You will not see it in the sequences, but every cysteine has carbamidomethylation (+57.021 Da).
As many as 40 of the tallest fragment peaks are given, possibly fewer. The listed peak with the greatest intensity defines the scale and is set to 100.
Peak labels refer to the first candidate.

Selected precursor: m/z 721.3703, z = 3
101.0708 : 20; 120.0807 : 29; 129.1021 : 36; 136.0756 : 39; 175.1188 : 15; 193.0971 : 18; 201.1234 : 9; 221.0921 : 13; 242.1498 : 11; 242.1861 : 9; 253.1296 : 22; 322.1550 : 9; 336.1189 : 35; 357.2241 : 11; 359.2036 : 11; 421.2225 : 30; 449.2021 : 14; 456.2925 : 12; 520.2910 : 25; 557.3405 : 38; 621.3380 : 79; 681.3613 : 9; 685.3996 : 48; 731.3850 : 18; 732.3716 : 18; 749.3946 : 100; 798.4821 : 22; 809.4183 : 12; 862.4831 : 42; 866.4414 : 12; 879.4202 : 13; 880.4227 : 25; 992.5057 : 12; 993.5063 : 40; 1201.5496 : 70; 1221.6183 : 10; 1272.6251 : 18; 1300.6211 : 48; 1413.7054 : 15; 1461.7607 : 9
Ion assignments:
101.0708	imm(Q)
120.0807	imm(F)
136.0756	imm(Y)
175.1188	y1
193.0971	internal GY-CO
201.1234	internal TV
221.0921	internal GY
242.1498	internal LQ
242.1861	b2
322.1550	y2
336.1189	internal YGD
357.2241	y3-CH4SO
421.2225	y3
456.2925	y4-CH4SO
520.2910	y4
557.3405	y5-CH4SO
621.3380	y5
681.3613	b5
685.3996	y6-CH4SO
731.3850	y6-H2O
732.3716	y6-NH3
749.3946	y6
798.4821	y7-CH4SO
809.4183	b6
862.4831	y7
866.4414	b7
1201.5496	b10
1272.6251	a11
1300.6211	b11
1413.7054	b12
Best hit: LKEYFQGYGDVLQTVVM[+15.9949]R
Confidence in the match: confident
Molecular formula: C98H152N24O29S | Calculated mass: 2161.0878 Da | Share of listed intensity explained: 81% | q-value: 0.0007 | Neutral mass: 2161.089 Da | Order taken from the database: L1-K2, E3-F5, Y8-D10

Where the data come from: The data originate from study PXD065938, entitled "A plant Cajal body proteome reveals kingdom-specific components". Biological source: Nicotiana benthamiana. The sample: material: leaf nuclear fractions and isolated Cajal bodies; extract: fluorescence-activated sorted nuclei and particles, crosslink reversed; method: label-free, Orbitrap Exploris 480, top20 HCD; pooled peak list. The protein sample was treated with trypsin for digestion. The software merged each recognised isotope cluster into one peak at charge 1.